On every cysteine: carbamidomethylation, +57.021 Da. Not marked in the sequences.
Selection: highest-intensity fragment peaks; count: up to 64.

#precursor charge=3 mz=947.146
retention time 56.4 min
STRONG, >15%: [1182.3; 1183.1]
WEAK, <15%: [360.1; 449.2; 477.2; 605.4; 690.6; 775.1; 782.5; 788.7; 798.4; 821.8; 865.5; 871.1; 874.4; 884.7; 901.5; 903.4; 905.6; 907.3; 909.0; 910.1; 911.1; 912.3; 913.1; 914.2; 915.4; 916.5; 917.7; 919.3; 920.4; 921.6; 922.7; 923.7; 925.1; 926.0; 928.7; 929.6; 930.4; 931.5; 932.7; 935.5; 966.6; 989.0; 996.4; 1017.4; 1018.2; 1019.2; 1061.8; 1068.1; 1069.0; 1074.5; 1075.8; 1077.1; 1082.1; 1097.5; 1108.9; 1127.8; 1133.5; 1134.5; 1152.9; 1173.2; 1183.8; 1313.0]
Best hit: ITYVPMTGGAPSMVTVDGTDTETRLVK [good]
Formula: C122H203N31O42S2
Intensity explained: 39%
Backbone bonds with an ion: 4 of 26
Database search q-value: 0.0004
Residues whose order the peaks leave open: I1-V4, T7-A10, P11-K27
Marked peaks: 925.1 y17++ | 1068.1 y21++ | 1133.5 y22++ | 1182.3 y23++ | 788.7 y23+++ | 477.2 b4 | 360.1 b3-H2O

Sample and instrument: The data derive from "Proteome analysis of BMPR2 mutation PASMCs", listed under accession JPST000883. organism=Mus musculus. Sample details: material: pulmonary artery smooth muscle cells; treatment: hypoxia. Proteins were proteolysed with trypsin. What were the spectra measured on? Orbitrap Fusion ETD. MS2 resolution: low (0.5 m/z tolerance).